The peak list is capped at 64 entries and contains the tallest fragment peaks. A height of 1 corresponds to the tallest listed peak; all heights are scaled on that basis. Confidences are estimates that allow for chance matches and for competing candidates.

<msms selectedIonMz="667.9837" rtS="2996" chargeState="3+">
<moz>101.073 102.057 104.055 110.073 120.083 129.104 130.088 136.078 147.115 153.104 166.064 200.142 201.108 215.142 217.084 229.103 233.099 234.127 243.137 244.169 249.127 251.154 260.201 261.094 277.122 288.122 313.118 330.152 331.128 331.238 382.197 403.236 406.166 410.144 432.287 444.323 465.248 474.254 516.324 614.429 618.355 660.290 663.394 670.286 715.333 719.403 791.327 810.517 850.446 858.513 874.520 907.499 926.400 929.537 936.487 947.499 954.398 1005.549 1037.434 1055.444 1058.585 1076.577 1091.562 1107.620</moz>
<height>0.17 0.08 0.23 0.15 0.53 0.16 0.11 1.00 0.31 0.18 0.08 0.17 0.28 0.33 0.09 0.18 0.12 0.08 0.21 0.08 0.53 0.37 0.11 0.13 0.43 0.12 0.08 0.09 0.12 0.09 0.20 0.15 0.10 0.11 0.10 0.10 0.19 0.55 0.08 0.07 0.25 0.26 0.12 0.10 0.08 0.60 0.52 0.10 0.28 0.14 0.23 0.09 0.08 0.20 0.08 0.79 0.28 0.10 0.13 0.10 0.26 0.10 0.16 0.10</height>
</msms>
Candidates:
#1 LHMYDMYTPMTGEATIK | 99%
Mass error: +12.3 ppm
Explained intensity: 60%
Cleavages seen: 12 of 16
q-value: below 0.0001
Protein: Oligopeptidase F (pepF, A0A5F0MEF8)
Precursor neutral mass: 2000.929 Da
Order not shown by the fragments: L1-H2, Y4-D5, G12-E13, A14-T15
Fragment annotation: 136.08 -> immonium Y, 947.50 -> y9, 719.40 -> y7, 474.25 -> y9²⁺, 791.33 -> b6, 251.15 -> b2, 215.14 -> internal TI, 147.12 -> y1, 201.11 -> internal PM-CO, 850.45 -> y8, 954.40 -> b7, 660.29 -> b5, 618.36 -> y6, 104.06 -> immonium M, 382.20 -> b3, 465.25 -> y9-H2O²⁺, 229.10 -> internal PM, 129.10 -> y1-H2O, 110.07 -> immonium H, 1037.43 -> b8-H2O, 233.10 -> internal MT, 288.12 -> internal TGE, 410.14 -> internal MYD, 130.09 -> y1-NH3, 260.20 -> y2, 1055.44 -> b8, 432.29 -> y4, 330.15 -> internal TPM, 926.40 -> a7, 102.06 -> immonium E
Likely co-fragmented peptide: FEEADEAVLAIK/2 at m/z 667.85, with 277.12 -> b2, 331.24 -> y3, 406.17 -> b3, 444.32 -> y4, 614.43 -> y6, 929.54 -> y9, 1058.59 -> y10

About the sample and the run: Experimental condition: material: bacterial cells; medium: meat simulation medium; time: exponential growth phase. Proteins were proteolysed with trypsin. Which instrument and fragmentation? Q Exactive HF-X and HCD.